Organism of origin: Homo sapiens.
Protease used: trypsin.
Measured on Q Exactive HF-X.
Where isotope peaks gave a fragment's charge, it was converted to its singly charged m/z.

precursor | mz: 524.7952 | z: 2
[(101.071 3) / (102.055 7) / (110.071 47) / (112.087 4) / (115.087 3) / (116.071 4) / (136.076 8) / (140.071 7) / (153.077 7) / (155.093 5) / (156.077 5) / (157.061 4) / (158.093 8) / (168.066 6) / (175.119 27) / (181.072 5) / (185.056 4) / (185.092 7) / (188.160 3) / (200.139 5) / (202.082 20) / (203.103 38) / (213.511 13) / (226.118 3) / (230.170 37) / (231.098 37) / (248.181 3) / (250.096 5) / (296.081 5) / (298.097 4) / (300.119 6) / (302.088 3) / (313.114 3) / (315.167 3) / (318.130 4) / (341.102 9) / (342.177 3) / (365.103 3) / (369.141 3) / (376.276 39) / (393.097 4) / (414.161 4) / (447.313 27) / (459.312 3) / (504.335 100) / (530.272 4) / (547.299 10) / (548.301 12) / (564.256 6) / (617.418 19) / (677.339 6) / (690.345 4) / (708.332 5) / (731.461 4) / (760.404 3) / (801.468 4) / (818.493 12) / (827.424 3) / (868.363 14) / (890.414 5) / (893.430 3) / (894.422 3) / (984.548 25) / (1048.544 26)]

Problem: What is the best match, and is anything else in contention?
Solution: TESNLGAK[TMT6plex]
Est. probability: 99%
Runners-up: none

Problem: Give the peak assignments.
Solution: 102.055 imm E; 202.082 int. SN; 203.103 a2; 230.170 intact tag; 231.098 b2; 300.119 b3-H2O; 315.167 int. SNL; 318.130 b3; 376.276 y1; 414.161 b4-H2O; 447.313 y2; 504.335 y3; 617.418 y4; 731.461 y5; 801.468 y6-NH3; 818.493 y6

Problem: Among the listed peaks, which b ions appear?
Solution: b2 and b3.

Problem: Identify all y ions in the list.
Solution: y1, y2, y3, y4, y5 and y6.

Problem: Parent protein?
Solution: Large ribosomal subunit protein mL46 (MRPL46, Q9H2W6), residues 223 to 230.